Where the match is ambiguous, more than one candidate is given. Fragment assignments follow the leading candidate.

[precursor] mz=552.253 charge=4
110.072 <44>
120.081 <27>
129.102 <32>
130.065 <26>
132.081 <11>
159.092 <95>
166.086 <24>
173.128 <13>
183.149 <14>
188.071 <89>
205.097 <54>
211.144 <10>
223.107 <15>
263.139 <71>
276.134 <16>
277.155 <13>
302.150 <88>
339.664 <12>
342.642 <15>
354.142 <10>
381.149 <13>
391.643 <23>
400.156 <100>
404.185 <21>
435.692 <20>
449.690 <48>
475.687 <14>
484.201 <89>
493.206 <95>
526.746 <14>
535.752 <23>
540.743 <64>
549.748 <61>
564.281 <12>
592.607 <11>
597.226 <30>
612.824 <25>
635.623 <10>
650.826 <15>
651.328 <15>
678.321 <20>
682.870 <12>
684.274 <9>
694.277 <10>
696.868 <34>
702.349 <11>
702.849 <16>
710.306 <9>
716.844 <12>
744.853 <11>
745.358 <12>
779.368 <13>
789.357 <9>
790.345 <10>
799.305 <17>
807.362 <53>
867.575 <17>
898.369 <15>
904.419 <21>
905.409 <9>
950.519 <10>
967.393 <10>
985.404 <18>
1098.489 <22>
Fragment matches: 110.07 (imm H), 159.09 (imm W), 183.15 (internal LP-CO), 205.10 (y1), 211.14 (internal LP), 302.15 (y2), 342.64 (b5++), 354.14 (internal SEH), 381.15 (internal EHN), 391.64 (b6-NH3++), 400.16 (b6++), 449.69 (b7++), 484.20 (b8-H2O++), 493.21 (b8++), 540.74 (b9-H2O++), 549.75 (b9++), 564.28 (internal PLSEH), 592.61 (b15+++), 635.62 (b16+++), 678.32 (internal PLSEHN), 684.27 (b5), 799.31 (b6), 898.37 (b7), 967.39 (b8-H2O), 985.40 (b8), 1098.49 (b9)
Interpretation: KC(+57.02)EEHDVSLPLSEHNEPW - 90%
Elemental formula: C95H140N26O33S; Calculated monoisotopic mass: 2204.9797 Da; Backbone bonds with an ion: 8 of 17; Protein's organism: Homo sapiens

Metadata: Source species: Homo sapiens. Sample details: material: prefrontal cortex, sarkosyl-insoluble filament extract; clinical group: FTLD-TDP type C; extract: sarkosyl-insoluble, chymotrypsin digest; fraction: 3. Protease for the digest: chymotrypsin. Instrument: Q Exactive Plus, HCD.